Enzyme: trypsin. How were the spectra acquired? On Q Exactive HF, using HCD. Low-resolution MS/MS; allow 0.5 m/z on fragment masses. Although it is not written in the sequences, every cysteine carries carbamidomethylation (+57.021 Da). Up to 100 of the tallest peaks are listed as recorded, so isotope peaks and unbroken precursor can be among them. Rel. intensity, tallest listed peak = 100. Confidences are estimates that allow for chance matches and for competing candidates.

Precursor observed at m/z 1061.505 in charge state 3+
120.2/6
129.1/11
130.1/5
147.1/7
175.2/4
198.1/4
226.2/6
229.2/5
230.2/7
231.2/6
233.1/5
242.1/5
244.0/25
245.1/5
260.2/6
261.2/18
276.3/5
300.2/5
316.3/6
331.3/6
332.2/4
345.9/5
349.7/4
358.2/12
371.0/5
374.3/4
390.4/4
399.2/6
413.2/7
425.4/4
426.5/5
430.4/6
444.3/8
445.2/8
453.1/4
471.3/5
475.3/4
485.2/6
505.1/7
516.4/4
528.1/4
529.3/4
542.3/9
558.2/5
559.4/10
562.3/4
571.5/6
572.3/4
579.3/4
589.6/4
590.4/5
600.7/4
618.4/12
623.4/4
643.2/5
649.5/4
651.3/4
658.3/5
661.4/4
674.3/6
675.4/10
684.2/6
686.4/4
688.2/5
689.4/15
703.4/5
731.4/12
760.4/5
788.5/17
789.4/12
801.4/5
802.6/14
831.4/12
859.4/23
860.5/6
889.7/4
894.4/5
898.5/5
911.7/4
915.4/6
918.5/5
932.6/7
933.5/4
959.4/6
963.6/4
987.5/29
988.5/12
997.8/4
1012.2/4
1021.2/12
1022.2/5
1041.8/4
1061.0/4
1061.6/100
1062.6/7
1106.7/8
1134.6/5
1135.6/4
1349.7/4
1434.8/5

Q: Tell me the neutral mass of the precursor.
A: Neutral mass: 3181.493 Da; formula: (m/z − 1.00728) × 3.

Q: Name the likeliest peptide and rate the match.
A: RIEEFLAQFQSLDAETKEEEDASGSQPK
Reliability: 99%

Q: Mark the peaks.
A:
  987.5 b8
  244.0 y2
  859.4 b7
  788.5 b6
  988.5 b8 M+1
  129.1 a1
  675.4 b5
  230.2 y4++
  147.1 y1
  674.3 y7
  399.2 b3
  860.5 b7 M+1
  430.4 b7++
  226.2 y2-H2O
  120.2 Imm-F
  703.4 y13++
  658.3 b5-NH3
  242.1 a2
  1134.6 b9
  918.5 y9
  1349.7 b11
  889.7 b15++
  528.1 b4
  516.4 y5

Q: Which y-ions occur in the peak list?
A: y1, y2, y4, y5, y7, y9 and y13.

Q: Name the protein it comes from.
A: Isoform 2 of Origin recognition complex subunit 3 (ORC3, Q9UBD5-2), residues 493 to 520.

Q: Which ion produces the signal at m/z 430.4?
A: m/z 430.4 corresponds to b7++, i.e. the first 7 residues (RIEEFLA), charge 2+.